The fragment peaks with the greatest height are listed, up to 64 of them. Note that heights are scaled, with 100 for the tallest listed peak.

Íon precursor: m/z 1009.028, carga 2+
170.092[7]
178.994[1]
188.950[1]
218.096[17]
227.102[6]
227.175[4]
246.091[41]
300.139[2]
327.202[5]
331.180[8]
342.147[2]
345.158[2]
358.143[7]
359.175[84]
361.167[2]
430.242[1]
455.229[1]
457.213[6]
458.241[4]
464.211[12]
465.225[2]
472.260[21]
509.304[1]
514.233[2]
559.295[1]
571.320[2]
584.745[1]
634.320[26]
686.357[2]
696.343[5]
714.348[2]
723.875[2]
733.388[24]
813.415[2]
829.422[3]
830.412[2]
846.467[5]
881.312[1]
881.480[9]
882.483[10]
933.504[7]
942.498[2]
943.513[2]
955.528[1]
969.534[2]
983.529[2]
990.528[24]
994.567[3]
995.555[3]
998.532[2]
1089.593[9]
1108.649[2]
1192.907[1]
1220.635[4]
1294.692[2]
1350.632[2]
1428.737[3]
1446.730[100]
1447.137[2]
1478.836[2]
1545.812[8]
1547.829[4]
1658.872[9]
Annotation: y4 = 464.211, y6 = 634.320, y7 = 733.388, y8 = 846.467, y9 = 933.504, y10 = 990.528, y11 = 1089.593, y12 = 1220.635, y14 = 1446.730, y14++ = 723.875, y15 = 1545.812, y16 = 1658.872, b2 = 246.091, b3 = 359.175, b4 = 472.260, b5 = 571.320, b3-NH3 = 342.147, b4-NH3 = 455.229, a2 = 218.096, a3 = 331.180, internal-PE = 227.102, internal-II = 227.175, internal-PEM = 358.143, internal-VPEM = 457.213, internal-PEMVG = 514.233
Sequences that fit:
#1 NMIIVPEMVGSIVGIYN(-17.03)GK (moderate, 70%)
Neutral mass: 2016.041 Da

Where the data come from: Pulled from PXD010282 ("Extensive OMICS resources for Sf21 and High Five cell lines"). Organisms in this study: Spodoptera frugiperda and Trichoplusia ni. Sample details: strain: High Five; material: cells; extract: tryptic peptides, high pH reversed-phase prefractionated; method: MaxQuant Andromeda peak list, HCD FTMS. The proteins underwent trypsin digestion. Charge deconvolution was applied to those fragments whose charge was readable.